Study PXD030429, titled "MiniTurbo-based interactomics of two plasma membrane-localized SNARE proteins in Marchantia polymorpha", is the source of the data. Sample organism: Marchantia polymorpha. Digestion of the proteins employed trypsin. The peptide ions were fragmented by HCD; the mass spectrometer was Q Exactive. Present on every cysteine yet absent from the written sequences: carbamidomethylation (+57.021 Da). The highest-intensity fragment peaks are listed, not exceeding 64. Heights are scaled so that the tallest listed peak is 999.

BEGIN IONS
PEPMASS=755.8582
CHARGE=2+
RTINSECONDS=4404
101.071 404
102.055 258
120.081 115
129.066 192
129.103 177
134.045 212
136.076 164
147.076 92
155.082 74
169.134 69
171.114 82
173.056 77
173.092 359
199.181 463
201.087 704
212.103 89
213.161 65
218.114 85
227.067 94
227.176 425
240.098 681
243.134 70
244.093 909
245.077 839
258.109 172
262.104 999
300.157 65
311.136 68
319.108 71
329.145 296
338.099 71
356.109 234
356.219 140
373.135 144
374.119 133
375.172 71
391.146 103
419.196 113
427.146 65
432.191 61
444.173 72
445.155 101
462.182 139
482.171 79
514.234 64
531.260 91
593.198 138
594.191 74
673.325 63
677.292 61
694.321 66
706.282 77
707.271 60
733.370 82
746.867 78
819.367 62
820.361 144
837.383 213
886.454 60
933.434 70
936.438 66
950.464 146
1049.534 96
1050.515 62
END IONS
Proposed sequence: LLEYGNM[Oxidation]LVAEQD
Certainty: 99%
Molecular formula: C65H103N15O24S
Calculated monoisotopic mass: 1509.7021 Da
Explained intensity: 78%
Cleavages seen: 8 of 12
Specificity: one end was not made by the enzyme
Residues whose order the peaks leave open: Y4-M7
Labelled peaks: 101.071 Q immonium | 102.055 E immonium | 134.045 y1 | 136.076 Y immonium | 171.114 int(VA) | 173.092 int(AE-28) | 199.181 a2 | 201.087 int(AE) | 213.161 int(LV) | 227.176 b2 | 240.098 int(EQ-18) | 243.134 int(LE) | 244.093 y2-18 | 245.077 y2-17 | 258.109 int(EQ) | 262.104 y2 | 300.157 int(VAE) | 311.136 int(AEQ-18) | 319.108 int(GNM[Oxidation]) | 329.145 int(AEQ) | 356.219 b3 | 373.135 y3-18 | 374.119 y3-17 | 375.172 int(NM[Oxidation]L) | 391.146 y3 | 432.191 int(GNM[Oxidation]L) | 444.173 y4-18 | 445.155 y4-17 | 462.182 y4 | 482.171 int(YGNM[Oxidation]) | 673.325 b6-17 | 819.367 b7-18 | 820.361 b7-17 | 837.383 b7 | 933.434 b8-17 | 950.464 b8 | 1049.534 b9